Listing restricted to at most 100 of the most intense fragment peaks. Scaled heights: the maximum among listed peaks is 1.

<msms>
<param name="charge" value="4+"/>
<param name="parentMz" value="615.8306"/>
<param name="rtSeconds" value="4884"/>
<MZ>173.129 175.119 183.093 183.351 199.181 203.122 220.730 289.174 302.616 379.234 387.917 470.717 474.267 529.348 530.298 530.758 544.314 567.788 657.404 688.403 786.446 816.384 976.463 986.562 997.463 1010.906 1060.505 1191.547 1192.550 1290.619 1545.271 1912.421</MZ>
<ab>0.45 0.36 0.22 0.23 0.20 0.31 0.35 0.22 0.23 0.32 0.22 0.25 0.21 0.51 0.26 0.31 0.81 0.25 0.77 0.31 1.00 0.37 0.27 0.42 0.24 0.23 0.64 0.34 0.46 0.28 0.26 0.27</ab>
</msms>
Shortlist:
* NTVSREELMMVLASLEQLQIR: 90%
Modifications: none; Mass error: +2.3 ppm; Cleavages seen: 9 of 20; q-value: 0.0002; Observed mass: 2459.293 Da
Peak labels: {"y1+": 175.119, "y4+": 529.348, "b9++": 530.758, "y5+": 657.404, "y6+": 786.446, "b7+": 816.384, "y8+": 986.562, "b9+": 1060.505, "b10+": 1191.547, "b10+ 13C": 1192.550, "b11+": 1290.619}

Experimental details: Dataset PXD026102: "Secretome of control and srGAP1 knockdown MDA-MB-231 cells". Origin (species): Homo sapiens. Recorded for this sample: strain: MDA-MB-231; material: conditioned medium (secretome); health: breast cancer; time: 48 h conditioning. Proteolytic enzyme: trypsin. The experiment used Q Exactive HF as its mass spectrometer.